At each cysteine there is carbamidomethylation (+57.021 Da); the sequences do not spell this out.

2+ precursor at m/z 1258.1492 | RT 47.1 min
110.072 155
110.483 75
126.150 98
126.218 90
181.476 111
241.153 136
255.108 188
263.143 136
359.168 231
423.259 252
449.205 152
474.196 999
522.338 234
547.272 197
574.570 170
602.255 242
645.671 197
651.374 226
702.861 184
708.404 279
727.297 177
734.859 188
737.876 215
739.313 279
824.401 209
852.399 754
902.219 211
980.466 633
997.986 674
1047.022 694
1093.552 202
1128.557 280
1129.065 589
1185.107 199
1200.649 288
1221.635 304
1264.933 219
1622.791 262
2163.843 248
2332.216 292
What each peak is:
m/z 423.26: y3 +YIK
m/z 522.34: y4 +V
m/z 651.37: y5 +E
m/z 708.40: y6 +G
m/z 1200.65: y21 2+
m/z 359.17: b3 +DRS
m/z 474.20: b4 +D
m/z 602.26: b5 +Q
m/z 739.31: b6 +H
m/z 852.40: b7 +I
m/z 980.47: b8 +Q
m/z 1093.55: b9 +L
m/z 1047.02: b19 2+
m/z 1128.56: b20 2+ +Y
m/z 1185.11: b21 2+ +I
m/z 702.86: y13-H2O 2+
m/z 255.11: b2-NH3
m/z 737.88: b13-H2O 2+
m/z 824.40: a7
m/z 263.14: int. VY
m/z 449.21: int. GEVY
m/z 110.07: imm H
m/z 1129.07: b20 2+ iso1
Interpretation: DRSDQHIQLQLSAESVGEVYIK
Est. probability: 0.99
Mods: none
Chemical formula: C108H175N31O38
Monoisotopic mass: 2514.2714 Da
Backbone bonds with an ion: 14 of 21
Taxon: Homo sapiens
Observed mass: 2514.284 Da

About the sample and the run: The sample derives from Homo sapiens. Digested with trypsin. Fragment ions were generated by HCD.